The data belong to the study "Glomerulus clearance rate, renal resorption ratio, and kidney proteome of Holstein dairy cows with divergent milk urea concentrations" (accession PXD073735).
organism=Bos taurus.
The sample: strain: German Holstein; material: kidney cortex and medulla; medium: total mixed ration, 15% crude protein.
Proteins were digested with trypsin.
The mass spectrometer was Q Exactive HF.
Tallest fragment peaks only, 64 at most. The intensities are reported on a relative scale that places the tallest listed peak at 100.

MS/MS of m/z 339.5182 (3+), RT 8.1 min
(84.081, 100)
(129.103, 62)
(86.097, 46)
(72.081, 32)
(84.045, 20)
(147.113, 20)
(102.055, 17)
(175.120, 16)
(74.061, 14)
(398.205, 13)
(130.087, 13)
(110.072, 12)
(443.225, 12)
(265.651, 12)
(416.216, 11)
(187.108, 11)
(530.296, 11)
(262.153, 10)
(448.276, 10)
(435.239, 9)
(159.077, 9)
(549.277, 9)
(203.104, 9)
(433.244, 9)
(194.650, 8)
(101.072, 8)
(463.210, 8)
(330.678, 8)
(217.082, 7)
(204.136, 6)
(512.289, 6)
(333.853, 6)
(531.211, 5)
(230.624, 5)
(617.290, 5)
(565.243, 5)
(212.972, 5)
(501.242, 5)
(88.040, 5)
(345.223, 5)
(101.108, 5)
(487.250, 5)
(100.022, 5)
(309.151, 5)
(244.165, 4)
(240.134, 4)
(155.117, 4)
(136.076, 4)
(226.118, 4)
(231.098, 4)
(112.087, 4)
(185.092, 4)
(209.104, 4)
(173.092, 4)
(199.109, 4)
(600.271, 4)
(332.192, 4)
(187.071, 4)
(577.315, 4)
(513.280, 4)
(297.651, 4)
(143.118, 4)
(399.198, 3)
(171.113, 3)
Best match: KAESAPTQGK
Confidence: firm, 99%
Other contenders: -
PTMs: none
Elemental formula: C42H73N13O16
Theoretical neutral mass: 1015.5298 Da
Mass error: +2.9 ppm
Explained intensity: 51%
Bond coverage: 6 of 9
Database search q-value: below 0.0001
Protein: Ribosome binding protein 1 (RRBP1, F1MDC1)
Position in protein: 751-760
Neutral mass: 1015.533 Da
Residues whose order the peaks leave open: K1-S4
Explained peaks: 147.113 [y1]; 74.061 [y1(2+)]; 204.136 [y2]; 332.192 [y3]; 433.244 [y4]; 530.296 [y5]; 265.651 [y5(2+)]; 416.216 [b4]; 487.250 [b5]; 129.103 [y1-18]; 130.087 [y1-17]; 187.108 [y2-17]; 512.289 [y5-18]; 398.205 [b4-18]; 101.108 [a1]; 84.045 [imm. E-18]; 84.081 [imm. K-17]; 101.072 [imm. Q]; 102.055 [imm. E]